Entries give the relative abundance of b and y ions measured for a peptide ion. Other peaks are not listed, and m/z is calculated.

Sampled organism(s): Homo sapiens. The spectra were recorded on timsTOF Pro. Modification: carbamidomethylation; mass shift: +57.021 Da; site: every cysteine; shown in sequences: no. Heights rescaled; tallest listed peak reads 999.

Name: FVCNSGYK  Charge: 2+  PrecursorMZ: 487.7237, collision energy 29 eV
mz[247.144]=239 "b2"
mz[310.176]=171 "y2"
mz[367.198]=146 "y3"
mz[454.230]=165 "y4"
mz[568.273]=281 "y5"
mz[665.271]=187 "b6"
mz[728.303]=999 "y6"
mz[827.372]=160 "y7"

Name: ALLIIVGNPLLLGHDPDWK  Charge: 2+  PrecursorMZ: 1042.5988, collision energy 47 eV
mz[298.213]=49 "b3"
mz[333.192]=600 "y2"
mz[411.297]=431 "b4"
mz[448.219]=546 "y3"
mz[524.381]=895 "b5"
mz[545.272]=999 "y4"
mz[623.449]=682 "b6"
mz[794.513]=175 "b8"
mz[797.358]=491 "y6"
mz[854.379]=475 "y7"
mz[967.463]=475 "y8"
mz[1080.547]=442 "y9"
mz[1290.684]=246 "y11"
mz[1461.749]=300 "y13"

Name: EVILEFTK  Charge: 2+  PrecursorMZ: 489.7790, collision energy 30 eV
mz[342.202]=586 "b3"
mz[524.271]=396 "y4"
mz[637.356]=999 "y5"
mz[750.440]=553 "y6"
mz[849.508]=487 "y7"

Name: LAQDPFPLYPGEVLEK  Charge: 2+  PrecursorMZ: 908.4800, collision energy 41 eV
mz[276.155]=32 "y2"
mz[313.187]=135 "b3"
mz[389.239]=99 "y3"
mz[428.214]=396 "b4"
mz[488.308]=102 "y4"
mz[525.267]=230 "b5"
mz[617.350]=36 "y5"
mz[672.335]=658 "b6"
mz[674.372]=106 "y6"
mz[769.388]=26 "b7"
mz[771.425]=999 "y7"
mz[882.472]=146 "b8"
mz[934.488]=293 "y8"
mz[1045.535]=303 "b9"
mz[1047.572]=86 "y9"
mz[1142.588]=24 "b10"
mz[1144.625]=596 "y10"
mz[1199.609]=16 "b11"
mz[1291.693]=73 "y11"
mz[1328.652]=39 "b12"
mz[1388.746]=197 "y12"
mz[1427.721]=31 "b13"
mz[1503.773]=153 "y13"
mz[1540.805]=19 "b14"
mz[1631.832]=14 "y14"

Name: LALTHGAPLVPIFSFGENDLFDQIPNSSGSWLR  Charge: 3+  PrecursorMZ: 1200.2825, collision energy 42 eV
mz[535.821]=902 "b11²⁺"
mz[664.378]=142 "b7"
mz[705.368]=559 "y6"
mz[753.870]=999 "y13²⁺"
mz[973.583]=336 "b10"
mz[990.515]=328 "b19²⁺"
mz[1003.496]=738 "y9"
mz[1047.057]=477 "b20²⁺"
mz[1178.105]=224 "b22²⁺"
mz[1244.638]=686 "y11"
mz[1298.676]=679 "b24²⁺"
mz[1313.632]=656 "y23²⁺"
mz[1506.734]=186 "y13"
mz[1619.818]=440 "y14"

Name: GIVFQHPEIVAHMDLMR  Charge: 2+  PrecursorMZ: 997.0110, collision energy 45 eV
mz[270.181]=319 "b3"
mz[417.250]=423 "b4"
mz[419.243]=999 "y3"
mz[545.308]=465 "b5"
mz[665.311]=513 "y5"
mz[682.367]=298 "b6"
mz[802.370]=791 "y6"
mz[873.407]=409 "y7"
mz[972.475]=659 "y8"
mz[1021.547]=423 "b9"
mz[1311.655]=395 "y11"
mz[1448.714]=506 "y12"
mz[1576.772]=638 "y13"

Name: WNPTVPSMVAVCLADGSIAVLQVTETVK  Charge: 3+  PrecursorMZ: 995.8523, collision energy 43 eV
mz[598.298]=679 "b5"
mz[676.388]=839 "y6"
mz[804.446]=999 "y7"
mz[917.530]=879 "y8"
mz[1087.636]=826 "y10"

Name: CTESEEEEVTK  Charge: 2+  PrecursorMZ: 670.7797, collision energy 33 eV
mz[262.086]=703 "b2"
mz[347.229]=823 "y3"
mz[478.160]=783 "b4"
mz[605.314]=512 "y5"
mz[607.203]=519 "b5"
mz[734.357]=312 "y6"
mz[736.245]=655 "b6"
mz[863.399]=256 "y7"
mz[865.288]=471 "b7"
mz[950.431]=583 "y8"
mz[994.331]=671 "b8"
mz[1079.474]=999 "y9"
mz[1180.522]=895 "y10"

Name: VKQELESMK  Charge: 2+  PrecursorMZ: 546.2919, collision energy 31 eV
mz[228.171]=47 "b2"
mz[356.229]=999 "b3"
mz[365.185]=269 "y3"
mz[494.228]=481 "y4"
mz[598.356]=419 "b5"
mz[607.312]=388 "y5"
mz[727.398]=440 "b6"
mz[736.355]=352 "y6"
mz[864.413]=135 "y7"
mz[992.508]=409 "y8"

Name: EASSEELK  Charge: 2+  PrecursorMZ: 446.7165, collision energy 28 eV
mz[260.197]=809 "y2"
mz[389.239]=438 "y3"
mz[518.282]=545 "y4"
mz[605.314]=999 "y5"
mz[692.346]=982 "y6"
mz[763.383]=438 "y7"

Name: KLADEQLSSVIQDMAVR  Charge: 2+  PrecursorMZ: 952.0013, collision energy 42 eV
mz[428.250]=688 "b4"
mz[476.265]=999 "y4"
mz[591.292]=511 "y5"
mz[685.352]=651 "b6"
mz[719.350]=829 "y6"
mz[798.436]=562 "b7"
mz[832.435]=644 "y7"
mz[931.503]=244 "y8"
mz[1018.535]=459 "y9"
mz[1105.567]=770 "y10"
mz[1184.652]=984 "b11"
mz[1218.651]=385 "y11"
mz[1346.710]=525 "y12"
mz[1427.738]=451 "b13"
mz[1475.752]=414 "y13"

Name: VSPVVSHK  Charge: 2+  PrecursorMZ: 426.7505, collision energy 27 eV
mz[284.160]=999 "b3"
mz[284.172]=572 "y2"
mz[371.204]=427 "y3"
mz[470.272]=838 "y4"
mz[569.329]=519 "b6"
mz[569.341]=589 "y5"
mz[666.393]=537 "y6"
mz[753.425]=473 "y7"